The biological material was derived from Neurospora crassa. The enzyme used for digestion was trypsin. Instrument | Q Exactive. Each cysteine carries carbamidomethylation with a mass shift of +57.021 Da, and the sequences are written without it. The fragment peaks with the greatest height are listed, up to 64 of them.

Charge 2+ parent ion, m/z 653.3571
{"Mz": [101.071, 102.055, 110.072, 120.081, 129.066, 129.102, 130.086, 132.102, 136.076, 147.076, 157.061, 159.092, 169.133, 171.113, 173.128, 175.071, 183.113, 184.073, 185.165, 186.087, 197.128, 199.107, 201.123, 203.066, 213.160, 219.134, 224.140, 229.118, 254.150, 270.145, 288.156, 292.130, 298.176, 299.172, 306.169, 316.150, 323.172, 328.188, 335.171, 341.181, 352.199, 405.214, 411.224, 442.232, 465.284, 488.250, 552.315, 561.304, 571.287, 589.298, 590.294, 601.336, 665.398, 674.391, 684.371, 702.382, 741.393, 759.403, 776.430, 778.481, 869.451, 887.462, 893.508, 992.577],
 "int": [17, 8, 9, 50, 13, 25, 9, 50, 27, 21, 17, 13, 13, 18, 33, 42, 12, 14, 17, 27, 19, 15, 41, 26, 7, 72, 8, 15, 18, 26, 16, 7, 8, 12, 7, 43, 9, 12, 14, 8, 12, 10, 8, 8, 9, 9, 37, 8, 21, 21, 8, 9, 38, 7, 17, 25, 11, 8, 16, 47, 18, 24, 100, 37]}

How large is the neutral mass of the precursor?
1304.700 Da, calculated as (m/z − 1.00728) × 2.

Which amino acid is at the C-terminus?
Leucine or isoleucine, written L/I.

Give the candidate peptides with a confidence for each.
TPVGSFLGQLSSL
Reliability: 99%
Other contenders: -

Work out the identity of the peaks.
mz,ion
132.10,y1
219.13,y2
306.17,y3
199.11,b2
298.18,b3
442.23,b5
589.30,b6
702.38,b7
759.40,b8
887.46,b9
201.12,y2-H2O
288.16,y3-H2O
571.29,b6-H2O
684.37,b7-H2O
741.39,b8-H2O
869.45,b9-H2O
171.11,a2
561.30,a6
674.39,a7
254.15,PVG internal
292.13,GSF internal
299.17,LGQ internal
341.18,PVGS internal
405.21,GSFL internal
488.25,PVGSF internal
601.34,PVGSFL internal
101.07,Imm-Q
120.08,Imm-F

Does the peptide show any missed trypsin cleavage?
There are none.

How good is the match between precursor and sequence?
The computed m/z is 653.3561; the error is therefore +1.6 ppm.

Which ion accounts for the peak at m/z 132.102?
The signal at m/z 132.102 is annotated y1: the last residue (L), charge 1+.